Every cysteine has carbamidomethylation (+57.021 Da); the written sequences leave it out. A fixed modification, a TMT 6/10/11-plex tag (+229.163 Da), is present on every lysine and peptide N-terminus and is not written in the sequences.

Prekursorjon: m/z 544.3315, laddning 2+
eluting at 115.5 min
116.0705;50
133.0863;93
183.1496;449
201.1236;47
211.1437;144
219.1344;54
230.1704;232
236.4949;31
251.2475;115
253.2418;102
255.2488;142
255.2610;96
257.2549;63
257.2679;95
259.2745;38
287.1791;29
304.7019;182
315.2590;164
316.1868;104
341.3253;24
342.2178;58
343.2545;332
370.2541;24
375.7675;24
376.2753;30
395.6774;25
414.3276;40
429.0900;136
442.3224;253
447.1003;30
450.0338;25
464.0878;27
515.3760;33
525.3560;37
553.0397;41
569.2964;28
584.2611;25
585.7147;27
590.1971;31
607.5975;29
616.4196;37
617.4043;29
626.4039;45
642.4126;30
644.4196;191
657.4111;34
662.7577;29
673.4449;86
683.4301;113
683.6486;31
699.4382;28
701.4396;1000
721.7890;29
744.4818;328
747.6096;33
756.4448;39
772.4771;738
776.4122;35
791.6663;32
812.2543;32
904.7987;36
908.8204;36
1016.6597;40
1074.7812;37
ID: LVTTGAPIS
ID confidence: 99%
Modifications: only the fixed ones
Formula: C46[13C]4H87N10[15N]O15
Matched intensity: 67%
Cleavages seen: 6 of 8
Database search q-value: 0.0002
Identified fragments:
116.0705;50 ?
133.0863;93 ?
183.1496;449 internal PI-CO
201.1236;47 y2-H2O+
211.1437;144 internal PI
219.1344;54 y2+
230.1704;232 whole tag
236.4949;31 ?
251.2475;115 ?
253.2418;102 ?
255.2488;142 ?
255.2610;96 ?
257.2549;63 ?
257.2679;95 ?
259.2745;38 ?
287.1791;29 ?
304.7019;182 ?
315.2590;164 a1+
316.1868;104 y3+
341.3253;24 ?
342.2178;58 ?
343.2545;332 b1+
370.2541;24 ?
375.7675;24 ?
376.2753;30 ?
395.6774;25 ?
414.3276;40 a2+
429.0900;136 ?
442.3224;253 b2+
447.1003;30 ?
450.0338;25 ?
464.0878;27 ?
515.3760;33 a3+
525.3560;37 b3-H2O+
553.0397;41 ?
569.2964;28 ?
584.2611;25 ?
585.7147;27 ?
590.1971;31 ?
607.5975;29 ?
616.4196;37 a4+
617.4043;29 ?
626.4039;45 b4-H2O+
642.4126;30 ?
644.4196;191 b4+
657.4111;34 ?
662.7577;29 ?
673.4449;86 a5+
683.4301;113 b5-H2O+
683.6486;31 ?
699.4382;28 ?
701.4396;1000 b5+
721.7890;29 ?
744.4818;328 a6+
747.6096;33 ?
756.4448;39 ?
772.4771;738 b6+
776.4122;35 ?
791.6663;32 ?
812.2543;32 ?
904.7987;36 ?
908.8204;36 ?
1016.6597;40 ?
1074.7812;37 ?

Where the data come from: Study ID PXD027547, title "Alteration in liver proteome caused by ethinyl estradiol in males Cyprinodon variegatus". Sample species: Cyprinodon variegatus. Conditions of this sample: run type: fraction series; material: liver; sex: male; TMT mix: 5 ethinyl estradiol 100 ng/L pools and 5 solvent control (DMSO) pools; time: 7 days exposure. The protein sample was treated with trypsin for digestion. Spectrometer: LTQ Orbitrap Elite.